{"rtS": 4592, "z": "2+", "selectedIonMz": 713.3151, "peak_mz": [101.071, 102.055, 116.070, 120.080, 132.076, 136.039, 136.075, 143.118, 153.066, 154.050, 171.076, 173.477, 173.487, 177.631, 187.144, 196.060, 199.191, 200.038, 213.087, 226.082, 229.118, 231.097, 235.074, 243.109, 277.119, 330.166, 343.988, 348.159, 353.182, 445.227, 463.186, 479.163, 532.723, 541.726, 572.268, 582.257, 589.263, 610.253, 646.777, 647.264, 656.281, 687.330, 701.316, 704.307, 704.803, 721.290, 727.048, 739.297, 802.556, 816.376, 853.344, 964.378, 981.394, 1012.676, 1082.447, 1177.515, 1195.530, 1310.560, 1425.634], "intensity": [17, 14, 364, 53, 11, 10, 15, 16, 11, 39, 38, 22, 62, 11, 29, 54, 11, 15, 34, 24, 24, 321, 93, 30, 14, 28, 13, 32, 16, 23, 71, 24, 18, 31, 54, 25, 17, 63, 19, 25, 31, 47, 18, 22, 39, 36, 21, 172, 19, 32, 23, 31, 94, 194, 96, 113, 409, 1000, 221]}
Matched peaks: Imm-Q = 101.071, Imm-E = 102.055, y1 = 116.070, Imm-F = 120.080, b2-CH4SO = 171.076, y2-H2O = 213.087, int LD = 229.118, y2 = 231.097, b2 = 235.074, int NQ = 243.109, int FE = 277.119, int TLD = 330.166, b3 = 348.159, y4 = 445.227, b4 = 463.186, a5 = 582.257, b5 = 610.253, y6 = 687.330, p-H2O++ = 704.307, p-NH3++ = 704.803, b6-H2O = 721.290, b6 = 739.297, y7 = 816.376, b7 = 853.344, b8-NH3 = 964.378, b8 = 981.394, b9 = 1082.447, b10-H2O = 1177.515, b10 = 1195.530, b11 = 1310.560
Peptide: SM(+15.99)LDFENQTLDP
Match confidence: 0.99
Elemental formula: C60H92N14O24S
Monoisotopic mass: 1424.6130 Da
Precursor mass error: +1.9 ppm
Cleavages seen: 10 of 11
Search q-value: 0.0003
From protein: Caprin-1 (CAPRIN1, Q14444)
Organism: Homo sapiens
Measured neutral mass: 1424.616 Da

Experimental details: The sample was prepared from Homo sapiens. Recorded for this sample: run type: fraction series; strain: SK-N-MC expressing HLA-A*02:01; material: cells; health: Ewing sarcoma; treatment: untreated; extract: HLA class I peptides (bb7.2 immunoprecipitation); fraction: 5. Protease treatment was omitted before the peptides were measured. Mass spectrometer: Orbitrap Fusion.